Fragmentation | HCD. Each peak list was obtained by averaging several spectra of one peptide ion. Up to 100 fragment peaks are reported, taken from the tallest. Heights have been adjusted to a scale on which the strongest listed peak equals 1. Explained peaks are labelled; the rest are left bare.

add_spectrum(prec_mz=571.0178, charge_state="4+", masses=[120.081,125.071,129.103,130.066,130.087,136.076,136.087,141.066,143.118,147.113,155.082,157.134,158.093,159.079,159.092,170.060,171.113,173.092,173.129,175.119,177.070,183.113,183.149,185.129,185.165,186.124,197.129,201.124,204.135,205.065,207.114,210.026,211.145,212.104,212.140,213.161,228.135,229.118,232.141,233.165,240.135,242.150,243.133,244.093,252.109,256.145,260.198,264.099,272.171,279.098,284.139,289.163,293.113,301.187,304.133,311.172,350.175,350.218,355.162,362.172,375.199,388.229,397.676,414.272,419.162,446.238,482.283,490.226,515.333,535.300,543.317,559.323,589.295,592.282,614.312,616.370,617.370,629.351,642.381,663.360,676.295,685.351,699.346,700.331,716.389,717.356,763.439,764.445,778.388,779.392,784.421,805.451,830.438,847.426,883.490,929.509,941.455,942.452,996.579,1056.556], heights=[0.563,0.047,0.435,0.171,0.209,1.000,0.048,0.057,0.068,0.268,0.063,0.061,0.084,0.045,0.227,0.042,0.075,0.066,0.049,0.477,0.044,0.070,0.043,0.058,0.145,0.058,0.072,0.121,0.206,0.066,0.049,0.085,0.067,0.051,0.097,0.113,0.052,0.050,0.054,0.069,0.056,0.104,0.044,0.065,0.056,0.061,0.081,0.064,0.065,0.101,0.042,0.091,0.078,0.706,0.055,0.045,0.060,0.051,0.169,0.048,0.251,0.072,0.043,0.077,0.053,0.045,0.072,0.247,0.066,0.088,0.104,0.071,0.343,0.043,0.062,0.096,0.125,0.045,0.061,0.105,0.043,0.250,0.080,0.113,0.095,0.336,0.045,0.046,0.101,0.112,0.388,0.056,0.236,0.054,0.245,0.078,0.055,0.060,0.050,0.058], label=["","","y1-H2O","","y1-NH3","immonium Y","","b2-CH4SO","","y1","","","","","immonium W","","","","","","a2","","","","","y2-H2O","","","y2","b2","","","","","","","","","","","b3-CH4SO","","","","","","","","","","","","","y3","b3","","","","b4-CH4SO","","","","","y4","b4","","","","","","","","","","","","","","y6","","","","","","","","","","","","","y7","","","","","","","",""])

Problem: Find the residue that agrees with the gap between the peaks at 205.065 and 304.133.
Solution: Difference 99.068, in line with valine (V) (residue mass 99.068).

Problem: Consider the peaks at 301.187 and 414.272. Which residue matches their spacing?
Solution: gap=113.085; residue=leucine or isoleucine (L/I); residue mass=113.084

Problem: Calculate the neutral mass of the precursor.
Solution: Mass (neutral) 2280.042 Da, computed as (m/z − 1.00728) × 4.

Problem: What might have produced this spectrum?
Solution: M[Oxidation]GVDPWHNWEAHYEVLPGK
Confidence: firm